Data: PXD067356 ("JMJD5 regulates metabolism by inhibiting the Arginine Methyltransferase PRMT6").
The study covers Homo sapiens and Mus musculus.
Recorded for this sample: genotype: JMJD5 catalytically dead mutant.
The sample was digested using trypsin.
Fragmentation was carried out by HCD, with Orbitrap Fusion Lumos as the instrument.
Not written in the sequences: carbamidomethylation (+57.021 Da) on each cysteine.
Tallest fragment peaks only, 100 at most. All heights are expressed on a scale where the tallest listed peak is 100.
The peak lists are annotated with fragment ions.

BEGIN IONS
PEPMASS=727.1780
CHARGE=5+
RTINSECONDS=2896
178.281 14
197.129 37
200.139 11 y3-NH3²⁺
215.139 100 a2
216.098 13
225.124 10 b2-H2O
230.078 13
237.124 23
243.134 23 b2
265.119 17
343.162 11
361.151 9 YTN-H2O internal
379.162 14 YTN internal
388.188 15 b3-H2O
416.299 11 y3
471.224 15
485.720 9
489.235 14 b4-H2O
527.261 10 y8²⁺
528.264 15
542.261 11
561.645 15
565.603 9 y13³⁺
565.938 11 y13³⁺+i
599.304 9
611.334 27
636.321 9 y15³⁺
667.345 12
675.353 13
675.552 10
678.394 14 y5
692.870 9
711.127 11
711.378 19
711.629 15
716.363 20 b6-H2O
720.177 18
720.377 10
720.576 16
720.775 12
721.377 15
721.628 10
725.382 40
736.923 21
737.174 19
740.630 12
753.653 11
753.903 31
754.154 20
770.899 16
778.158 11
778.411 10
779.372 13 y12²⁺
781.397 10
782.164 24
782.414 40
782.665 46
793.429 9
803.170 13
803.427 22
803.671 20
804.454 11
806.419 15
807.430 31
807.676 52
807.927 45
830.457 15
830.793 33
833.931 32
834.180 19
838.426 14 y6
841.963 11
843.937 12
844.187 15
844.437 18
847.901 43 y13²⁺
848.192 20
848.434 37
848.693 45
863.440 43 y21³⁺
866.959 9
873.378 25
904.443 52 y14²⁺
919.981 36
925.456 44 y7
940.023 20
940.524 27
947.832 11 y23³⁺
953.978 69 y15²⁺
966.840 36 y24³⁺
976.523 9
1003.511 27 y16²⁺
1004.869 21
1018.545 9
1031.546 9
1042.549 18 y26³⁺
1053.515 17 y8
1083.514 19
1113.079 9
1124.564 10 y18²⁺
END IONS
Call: EIYTNLGPRLQVNQVVIHEDFIQSCFDRLK
Conf.: 0.99
Modifications: only the fixed ones
Chemical formula: C162H255N45O48S
Error: -2.2 ppm
Intensity explained: 33%
Bond coverage: 16 of 29
Measured neutral mass: 3630.854 Da
Order taken from the database: E1-I2, Y3-T4, N5-L6, P8-R9, L10-V12, N13-Q14, E19-I22, F26-D27, R28-K30